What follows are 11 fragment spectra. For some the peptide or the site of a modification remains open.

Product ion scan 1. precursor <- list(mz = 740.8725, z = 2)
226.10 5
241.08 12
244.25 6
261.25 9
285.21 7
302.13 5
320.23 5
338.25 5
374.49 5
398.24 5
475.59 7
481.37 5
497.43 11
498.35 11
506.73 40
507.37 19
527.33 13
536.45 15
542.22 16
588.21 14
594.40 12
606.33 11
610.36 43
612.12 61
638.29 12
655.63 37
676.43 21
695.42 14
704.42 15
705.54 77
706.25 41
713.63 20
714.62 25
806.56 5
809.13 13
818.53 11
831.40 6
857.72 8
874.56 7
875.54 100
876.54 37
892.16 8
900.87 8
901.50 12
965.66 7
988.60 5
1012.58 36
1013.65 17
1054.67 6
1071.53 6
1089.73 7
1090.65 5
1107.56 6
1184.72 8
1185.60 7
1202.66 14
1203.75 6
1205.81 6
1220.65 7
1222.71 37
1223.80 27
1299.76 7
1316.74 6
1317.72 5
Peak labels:
241.08,b2-H2O
244.25,y2-NH3
261.25,y2
338.25,b3-H2O
374.49,y3
506.73,y9++
588.21,b5-H2O
606.33,b5
612.12,y11++
655.63,y12++
818.53,y7
874.56,b8-H2O
875.54,y8
876.54,y8 isotope
988.60,b9-H2O
1012.58,y9
1013.65,y9 isotope
1089.73,b10-H2O
1202.66,b11-H2O
1205.81,y11-NH3
1220.65,b11
1222.71,y11
1223.80,y11 isotope
1316.74,b12-H2O
Putative IDs:
- (ac)-ESPLHGTQNTINK (prob. 85%)

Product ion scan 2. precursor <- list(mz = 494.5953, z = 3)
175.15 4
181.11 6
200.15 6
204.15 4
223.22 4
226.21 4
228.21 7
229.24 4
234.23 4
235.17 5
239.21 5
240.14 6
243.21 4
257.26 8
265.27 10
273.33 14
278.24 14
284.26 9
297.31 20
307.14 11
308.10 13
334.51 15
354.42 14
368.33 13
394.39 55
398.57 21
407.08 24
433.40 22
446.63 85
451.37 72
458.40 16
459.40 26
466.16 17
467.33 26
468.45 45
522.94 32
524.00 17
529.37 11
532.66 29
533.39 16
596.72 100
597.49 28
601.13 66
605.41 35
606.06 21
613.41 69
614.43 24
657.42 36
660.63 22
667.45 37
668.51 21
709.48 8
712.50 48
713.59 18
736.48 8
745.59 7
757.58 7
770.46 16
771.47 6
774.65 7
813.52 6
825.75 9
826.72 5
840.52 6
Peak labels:
273.33,b2
284.26,y2
446.63,y11+++
467.33,y4-NH3
529.37,b4
605.41,y10++
613.41,y5
614.43,y5 isotope
657.42,b5
712.50,y6
713.59,y6 isotope
770.46,b6
771.47,b6 isotope
825.75,y7
826.72,y7 isotope
Putative IDs:
- (cam)-SQQQQLVESLHK (prob. 70%)

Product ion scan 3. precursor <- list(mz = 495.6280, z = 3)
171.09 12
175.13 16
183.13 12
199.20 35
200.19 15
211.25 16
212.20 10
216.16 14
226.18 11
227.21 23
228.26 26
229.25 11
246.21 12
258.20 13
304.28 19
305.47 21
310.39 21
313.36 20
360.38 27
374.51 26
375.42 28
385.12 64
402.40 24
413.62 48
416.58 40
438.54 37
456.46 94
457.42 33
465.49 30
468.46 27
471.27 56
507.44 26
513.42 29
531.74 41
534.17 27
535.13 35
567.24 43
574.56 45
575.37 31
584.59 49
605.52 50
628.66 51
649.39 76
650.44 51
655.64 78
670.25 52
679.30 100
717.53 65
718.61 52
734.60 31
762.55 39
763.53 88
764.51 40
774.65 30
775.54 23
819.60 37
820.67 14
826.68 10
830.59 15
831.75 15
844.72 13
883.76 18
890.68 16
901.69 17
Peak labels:
228.26,y2-H2O
246.21,y2
385.12,y7++
438.54,y4-H2O
456.46,y4
457.42,y4 isotope
584.59,y5
628.66,y11++
655.64,y6
670.25,b12++
679.30,y12++
717.53,b6
830.59,b7
883.76,y8
901.69,b8
Putative IDs:
- KTSE(cam)VDLAKPLVK (prob. 35%)
- KTSEVD(cam)LAKPLVK (prob. 25%)
- K(cam)TSEVDLAKPLVK (prob. 5%)
The site of the modification is ambiguous.

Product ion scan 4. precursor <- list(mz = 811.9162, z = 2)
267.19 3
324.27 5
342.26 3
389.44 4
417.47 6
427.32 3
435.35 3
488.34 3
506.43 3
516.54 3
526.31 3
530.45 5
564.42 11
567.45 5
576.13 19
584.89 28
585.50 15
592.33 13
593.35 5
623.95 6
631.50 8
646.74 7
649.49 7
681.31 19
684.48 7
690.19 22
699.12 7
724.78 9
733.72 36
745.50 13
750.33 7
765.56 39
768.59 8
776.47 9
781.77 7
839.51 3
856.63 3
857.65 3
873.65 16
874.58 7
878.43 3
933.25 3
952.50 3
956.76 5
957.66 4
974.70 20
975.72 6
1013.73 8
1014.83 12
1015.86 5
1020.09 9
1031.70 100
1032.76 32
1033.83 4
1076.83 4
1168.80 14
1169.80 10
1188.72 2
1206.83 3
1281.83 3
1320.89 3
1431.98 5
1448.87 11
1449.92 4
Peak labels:
324.27,b3-H2O
342.26,b3
417.47,y3
427.32,a4
516.54,y9++
530.45,y4
564.42,a5
576.13,y10-H2O++
584.89,y10++
592.33,b5
593.35,b5 isotope
631.50,y5
649.49,b6
690.19,y12++
733.72,y13++
745.50,y6
750.33,b7
856.63,y7-NH3
873.65,y7
874.58,y7 isotope
878.43,b8
956.76,y8-H2O
974.70,y8
975.72,y8 isotope
1013.73,y9-H2O
1031.70,y9
1032.76,y9 isotope
1168.80,y10
1169.80,y10 isotope
1188.72,b11-H2O
1206.83,b11
1281.83,y11
1320.89,b12
1448.87,b13
1449.92,b13 isotope
Putative IDs:
- (fo)-ESPLHGTQNTINKR (prob. 90%)

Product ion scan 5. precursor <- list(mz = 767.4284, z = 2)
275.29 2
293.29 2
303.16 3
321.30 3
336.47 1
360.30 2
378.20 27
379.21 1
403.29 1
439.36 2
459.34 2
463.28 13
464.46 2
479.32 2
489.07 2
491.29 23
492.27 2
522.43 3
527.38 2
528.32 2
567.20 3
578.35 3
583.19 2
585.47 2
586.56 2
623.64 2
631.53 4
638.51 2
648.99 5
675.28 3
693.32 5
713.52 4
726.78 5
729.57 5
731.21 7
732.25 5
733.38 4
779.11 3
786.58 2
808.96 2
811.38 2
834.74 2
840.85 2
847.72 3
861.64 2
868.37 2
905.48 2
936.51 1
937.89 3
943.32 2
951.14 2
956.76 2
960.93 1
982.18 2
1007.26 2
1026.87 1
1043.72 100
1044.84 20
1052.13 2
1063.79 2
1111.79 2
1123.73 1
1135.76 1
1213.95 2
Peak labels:
303.16,b2-H2O
321.30,b2
360.30,b3-H2O
378.20,b3
379.21,b3 isotope
463.28,a4
479.32,y4
491.29,b4
492.27,b4 isotope
522.43,y10++
578.35,y5
1043.72,y10
1044.84,y10 isotope
Putative IDs:
- (+26)-M(ox)FGIPVVVAVNAFK (prob. 85%)

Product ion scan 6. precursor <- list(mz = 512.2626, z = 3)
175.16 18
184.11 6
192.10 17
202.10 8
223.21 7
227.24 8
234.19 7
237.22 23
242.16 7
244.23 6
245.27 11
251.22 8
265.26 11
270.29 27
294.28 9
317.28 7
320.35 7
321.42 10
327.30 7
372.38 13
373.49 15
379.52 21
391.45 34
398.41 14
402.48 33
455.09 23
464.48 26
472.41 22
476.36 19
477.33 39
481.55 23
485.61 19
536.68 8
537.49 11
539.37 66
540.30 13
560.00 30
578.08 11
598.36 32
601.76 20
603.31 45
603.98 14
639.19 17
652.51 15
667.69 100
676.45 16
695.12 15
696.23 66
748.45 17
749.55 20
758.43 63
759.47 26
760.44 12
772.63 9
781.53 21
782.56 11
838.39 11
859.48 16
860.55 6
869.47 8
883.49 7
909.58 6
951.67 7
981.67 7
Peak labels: no ion series assigned
Putative IDs: unknown

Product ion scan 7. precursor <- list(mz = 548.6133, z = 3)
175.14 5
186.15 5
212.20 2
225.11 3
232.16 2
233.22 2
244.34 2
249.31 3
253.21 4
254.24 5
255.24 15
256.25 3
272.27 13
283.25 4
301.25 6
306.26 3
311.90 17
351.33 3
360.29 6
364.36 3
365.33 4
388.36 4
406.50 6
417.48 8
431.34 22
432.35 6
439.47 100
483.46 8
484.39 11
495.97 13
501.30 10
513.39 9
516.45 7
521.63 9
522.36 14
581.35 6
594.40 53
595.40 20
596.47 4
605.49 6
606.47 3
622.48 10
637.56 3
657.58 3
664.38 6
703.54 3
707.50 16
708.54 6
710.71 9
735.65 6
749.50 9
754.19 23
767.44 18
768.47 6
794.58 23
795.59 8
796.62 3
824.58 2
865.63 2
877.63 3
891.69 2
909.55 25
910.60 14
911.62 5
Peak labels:
175.14,y1
225.11,b2
311.90,y5++
439.47,y8++
581.35,b5
622.48,y5
710.71,y13++
754.19,y14++
767.44,b7
768.47,b7 isotope
877.63,y8
Putative IDs:
- HSEQVAN(deam)GPTPPPRR (prob. 80%)
- HSEQ(deam)VANGPTPPPRR (prob. 20%)
The site of the modification is ambiguous.

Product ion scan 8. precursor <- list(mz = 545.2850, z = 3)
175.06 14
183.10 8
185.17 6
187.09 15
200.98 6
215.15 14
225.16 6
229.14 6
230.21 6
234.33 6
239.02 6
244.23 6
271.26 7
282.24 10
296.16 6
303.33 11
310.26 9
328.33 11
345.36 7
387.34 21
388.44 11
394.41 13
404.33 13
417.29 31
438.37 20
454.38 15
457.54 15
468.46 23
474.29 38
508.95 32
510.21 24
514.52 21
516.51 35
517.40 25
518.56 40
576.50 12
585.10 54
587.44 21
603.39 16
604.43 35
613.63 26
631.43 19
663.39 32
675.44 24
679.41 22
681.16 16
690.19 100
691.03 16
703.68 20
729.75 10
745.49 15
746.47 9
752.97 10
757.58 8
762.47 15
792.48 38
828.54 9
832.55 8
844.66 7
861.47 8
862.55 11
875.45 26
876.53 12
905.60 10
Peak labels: no ion series assigned
Putative IDs: unidentified

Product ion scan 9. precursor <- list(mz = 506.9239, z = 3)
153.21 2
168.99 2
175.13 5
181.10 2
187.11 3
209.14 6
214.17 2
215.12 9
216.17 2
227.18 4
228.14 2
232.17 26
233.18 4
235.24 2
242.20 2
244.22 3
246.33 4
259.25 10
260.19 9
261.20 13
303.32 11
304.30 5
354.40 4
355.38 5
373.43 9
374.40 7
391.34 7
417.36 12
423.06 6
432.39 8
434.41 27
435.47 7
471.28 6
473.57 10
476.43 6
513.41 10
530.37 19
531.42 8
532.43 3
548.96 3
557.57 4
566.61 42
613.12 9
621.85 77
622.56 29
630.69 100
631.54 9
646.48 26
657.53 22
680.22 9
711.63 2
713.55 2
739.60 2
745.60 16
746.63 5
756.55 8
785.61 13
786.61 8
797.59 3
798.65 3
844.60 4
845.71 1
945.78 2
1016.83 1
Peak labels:
175.13,y1
232.17,a2
242.20,b2-H2O
303.32,y2
373.43,y6++
423.06,y7++
432.39,y3
473.57,y8++
513.41,y4-H2O
531.42,y4
532.43,y4 isotope
566.61,y10++
630.69,y11++
646.48,y5
680.22,y12++
745.60,y6
746.63,y6 isotope
844.60,y7
845.71,y7 isotope
945.78,y8
Putative IDs:
- C(cam)VQDATVVDVEKR (prob. 99%)
Specificity: one end was not made by the enzyme

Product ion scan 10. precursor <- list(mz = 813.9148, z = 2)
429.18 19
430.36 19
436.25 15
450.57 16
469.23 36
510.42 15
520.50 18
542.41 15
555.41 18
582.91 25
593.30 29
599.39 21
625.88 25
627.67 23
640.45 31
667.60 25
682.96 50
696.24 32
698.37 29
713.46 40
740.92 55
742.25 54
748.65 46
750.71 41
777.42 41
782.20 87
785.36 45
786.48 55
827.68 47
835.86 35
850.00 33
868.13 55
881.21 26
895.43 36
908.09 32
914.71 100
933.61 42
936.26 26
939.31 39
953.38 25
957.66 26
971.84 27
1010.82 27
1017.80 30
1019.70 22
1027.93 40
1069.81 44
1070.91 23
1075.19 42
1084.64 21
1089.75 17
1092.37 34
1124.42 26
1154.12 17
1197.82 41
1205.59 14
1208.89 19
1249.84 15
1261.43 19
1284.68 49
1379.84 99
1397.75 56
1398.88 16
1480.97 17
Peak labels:
713.46,y7
827.68,y8
914.71,b8
1084.64,b10
1197.82,b11
1284.68,b12
1379.84,b13-H2O
1397.75,b13
1398.88,b13 isotope
Putative IDs:
- (ac)-ILDTADENGLLSLPN (prob. 85%)

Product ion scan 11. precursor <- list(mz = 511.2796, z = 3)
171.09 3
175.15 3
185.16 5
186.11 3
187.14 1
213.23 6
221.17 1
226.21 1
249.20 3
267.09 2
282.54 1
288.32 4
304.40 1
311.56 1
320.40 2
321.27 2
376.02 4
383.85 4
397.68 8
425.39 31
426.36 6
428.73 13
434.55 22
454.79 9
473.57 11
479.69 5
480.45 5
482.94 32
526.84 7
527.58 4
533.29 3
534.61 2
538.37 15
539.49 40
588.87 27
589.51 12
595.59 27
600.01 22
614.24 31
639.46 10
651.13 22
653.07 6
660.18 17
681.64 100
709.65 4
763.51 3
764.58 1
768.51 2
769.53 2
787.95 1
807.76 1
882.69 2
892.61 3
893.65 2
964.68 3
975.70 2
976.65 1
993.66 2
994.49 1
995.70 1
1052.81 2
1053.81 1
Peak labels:
175.15,y1
185.16,a2
213.23,b2
288.32,y2
320.40,y5++
397.68,y10+++
425.39,y3
426.36,y3 isotope
473.57,y12+++
527.58,y9++
538.37,y4
595.59,y10++
614.24,b11-H2O++ or b11-NH3++
639.46,y5
660.18,y11++
768.51,y6
Putative IDs:
- LVEHGLN(deam)ETIHIR (prob. 30%)

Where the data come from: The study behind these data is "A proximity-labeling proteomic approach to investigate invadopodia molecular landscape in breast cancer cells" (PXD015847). This sample is of Homo sapiens origin. The peptides come from proteins digested with trypsin. Tandem mass spectra were obtained on LTQ Orbitrap Velos. Expect fragment mass errors of up to 0.5 m/z.